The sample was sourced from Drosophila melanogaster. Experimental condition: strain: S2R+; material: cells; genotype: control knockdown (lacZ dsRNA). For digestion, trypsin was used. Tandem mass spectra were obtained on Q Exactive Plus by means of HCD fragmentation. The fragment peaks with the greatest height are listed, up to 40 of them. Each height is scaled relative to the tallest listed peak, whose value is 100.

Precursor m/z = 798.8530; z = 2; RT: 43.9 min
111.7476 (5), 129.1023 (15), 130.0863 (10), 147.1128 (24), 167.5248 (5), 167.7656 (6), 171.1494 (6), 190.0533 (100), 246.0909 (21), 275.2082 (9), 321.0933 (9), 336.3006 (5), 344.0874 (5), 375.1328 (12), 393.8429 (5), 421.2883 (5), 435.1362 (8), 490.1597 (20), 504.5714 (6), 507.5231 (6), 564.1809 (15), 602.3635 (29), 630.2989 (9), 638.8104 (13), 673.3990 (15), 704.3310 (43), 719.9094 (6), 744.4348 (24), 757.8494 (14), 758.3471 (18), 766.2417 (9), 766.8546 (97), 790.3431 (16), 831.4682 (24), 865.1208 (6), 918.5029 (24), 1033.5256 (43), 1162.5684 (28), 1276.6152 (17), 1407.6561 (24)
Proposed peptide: [Acetyl]-M[Oxidation]MNEDSSAAGGGGVKK
P(correct): 98%
Other candidates: none
Chemical formula: C62H105N19O26S2; Calculated mass: 1595.6920 Da; Error: -0.3 ppm; Share of listed intensity explained: 87%; Bonds covered: 11 of 15; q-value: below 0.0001; From protein: Uncharacterized protein, isoform C (Rer1, A0A140SRF8); Location: 1-16; Taxon: Drosophila melanogaster; Measured neutral mass: 1595.691 Da
Assigned peaks:
147.11: y1
275.21: y2
602.36: y7
673.40: y8
744.43: y9
831.47: y10
918.50: y11
1033.53: y12
1162.57: y13
1276.62: y14
638.81: y14(2+)
1407.66: y15
704.33: y15(2+)
190.05: b1
321.09: b2
435.14: b3
564.18: b4
766.24: b6
129.10: y1-H2O
130.09: y1-NH3
630.30: y14-NH3(2+)
766.85: p-CH4SO(2+)
790.34: p-NH3(2+)
246.09: MN internal
375.13: MNE internal
490.16: MNED internal